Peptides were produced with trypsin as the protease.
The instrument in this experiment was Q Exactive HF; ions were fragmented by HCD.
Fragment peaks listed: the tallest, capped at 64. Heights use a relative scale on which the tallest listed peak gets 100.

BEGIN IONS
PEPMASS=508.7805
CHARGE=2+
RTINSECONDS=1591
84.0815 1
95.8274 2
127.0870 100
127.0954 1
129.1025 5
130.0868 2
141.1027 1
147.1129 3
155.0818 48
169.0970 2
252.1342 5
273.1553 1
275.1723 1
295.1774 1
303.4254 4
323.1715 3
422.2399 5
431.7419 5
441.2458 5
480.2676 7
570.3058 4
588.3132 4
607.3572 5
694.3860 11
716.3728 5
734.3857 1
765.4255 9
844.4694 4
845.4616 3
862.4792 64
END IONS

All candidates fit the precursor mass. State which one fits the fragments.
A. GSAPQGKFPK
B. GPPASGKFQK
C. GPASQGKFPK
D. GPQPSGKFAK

Option B, GPPASGKFQK.

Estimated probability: 99%
Fragment assignments:
- 147.1129: y1
- 275.1723: y2
- 422.2399: y3
- 607.3572: y5
- 694.3860: y6
- 765.4255: y7
- 862.4792: y8
- 431.7419: y8^2+
- 480.2676: y9^2+
- 155.0818: b2
- 252.1342: b3
- 323.1715: b4
- 129.1025: y1-H2O
- 130.0868: y1-NH3
- 844.4694: y8-H2O
- 127.0870: a2
- 295.1774: a4
- 141.1027: int(PA-CO)
- 169.0970: int(PA)
- 273.1553: int(SGK)
- 441.2458: int(PASGK)
- 588.3132: int(PASGKF)
- 84.0815: K-NH3 immonium